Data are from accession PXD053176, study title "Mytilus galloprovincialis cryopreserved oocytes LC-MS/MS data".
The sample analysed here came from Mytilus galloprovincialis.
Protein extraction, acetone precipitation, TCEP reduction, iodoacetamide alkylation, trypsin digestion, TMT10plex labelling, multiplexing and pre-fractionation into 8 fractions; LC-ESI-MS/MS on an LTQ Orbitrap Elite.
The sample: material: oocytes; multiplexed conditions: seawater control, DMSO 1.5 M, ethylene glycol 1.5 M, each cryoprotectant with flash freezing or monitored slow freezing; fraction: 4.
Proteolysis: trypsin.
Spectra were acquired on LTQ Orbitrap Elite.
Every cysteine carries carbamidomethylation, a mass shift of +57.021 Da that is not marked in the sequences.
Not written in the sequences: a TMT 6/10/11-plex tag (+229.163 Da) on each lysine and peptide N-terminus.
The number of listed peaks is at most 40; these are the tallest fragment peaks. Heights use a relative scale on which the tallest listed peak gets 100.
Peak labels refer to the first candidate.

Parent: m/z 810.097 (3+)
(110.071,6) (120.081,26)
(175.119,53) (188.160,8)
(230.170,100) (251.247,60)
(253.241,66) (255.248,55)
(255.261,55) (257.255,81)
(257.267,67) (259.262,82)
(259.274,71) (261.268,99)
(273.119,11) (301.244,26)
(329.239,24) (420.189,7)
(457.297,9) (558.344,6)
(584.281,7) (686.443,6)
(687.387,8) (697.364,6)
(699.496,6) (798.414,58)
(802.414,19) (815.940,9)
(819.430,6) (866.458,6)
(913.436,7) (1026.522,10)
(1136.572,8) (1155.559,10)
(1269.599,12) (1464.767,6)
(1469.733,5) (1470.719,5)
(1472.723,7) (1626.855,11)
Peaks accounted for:
175.119  y1
584.281  y4
697.364  y5
798.414  y6
913.436  y7
1026.522  y8
1155.559  y9
1269.599  y10
1626.855  y11
329.239  b1
457.297  b2
558.344  b3
687.387  b4
802.414  b5
815.940  b10++
866.458  b11++
273.119  y2-NH3
420.189  y3-NH3
301.244  a1
120.081  F immonium
230.170  tag ion
Sequences that fit: {"VQTEDKNEIDTLFFDR": "confident"}
Elemental formula: C102[13C]8H172N24[15N]2O35
Calculated monoisotopic mass: 2427.2687 Da
Matched intensity: 38%
Bonds covered: 13 of 15
Protein: AB hydrolase-1 domain-containing protein (MGAL_10B034097, A0A8B6CGV0)
Residues: 229-244
Protein's organism: Mytilus galloprovincialis
Observed mass: 2427.269 Da